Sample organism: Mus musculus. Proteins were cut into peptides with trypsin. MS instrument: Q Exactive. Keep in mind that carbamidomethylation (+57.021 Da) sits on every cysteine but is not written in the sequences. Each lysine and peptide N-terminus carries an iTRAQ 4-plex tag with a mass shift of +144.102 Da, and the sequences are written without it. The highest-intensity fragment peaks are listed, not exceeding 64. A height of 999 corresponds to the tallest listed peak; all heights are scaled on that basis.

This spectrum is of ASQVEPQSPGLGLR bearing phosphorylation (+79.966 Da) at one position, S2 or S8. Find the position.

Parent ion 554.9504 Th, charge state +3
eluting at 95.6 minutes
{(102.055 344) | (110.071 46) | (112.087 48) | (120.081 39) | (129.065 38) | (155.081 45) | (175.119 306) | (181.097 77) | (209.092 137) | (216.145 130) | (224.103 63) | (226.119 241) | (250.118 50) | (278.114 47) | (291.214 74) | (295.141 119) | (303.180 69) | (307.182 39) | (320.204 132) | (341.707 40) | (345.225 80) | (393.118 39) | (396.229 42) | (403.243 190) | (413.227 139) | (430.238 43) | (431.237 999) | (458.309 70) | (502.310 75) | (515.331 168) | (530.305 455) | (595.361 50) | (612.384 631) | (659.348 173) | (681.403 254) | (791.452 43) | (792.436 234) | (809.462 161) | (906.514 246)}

S8 accounts for b3 at 431.237, b4 at 530.305 and b5 at 659.348, which S2 cannot do. Site assignment: S8 (ASQVEPQS(+79.97)PGLGLR).

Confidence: 0.99
Fragment matches:
102.055 → E immonium
112.087 → R-NH3 immonium
155.081 → PG internal
175.119 → y1
216.145 → b1
226.119 → PQ internal
303.180 → b2
345.225 → y3
393.118 → PQS(+79.97) internal
403.243 → a3
413.227 → b3-H2O
431.237 → b3
458.309 → y4
502.310 → a4
515.331 → y5
530.305 → b4
595.361 → y6-NH3
612.384 → y6
659.348 → b5
681.403 → y7-H3PO4
809.462 → y8-H3PO4
906.514 → y9-H3PO4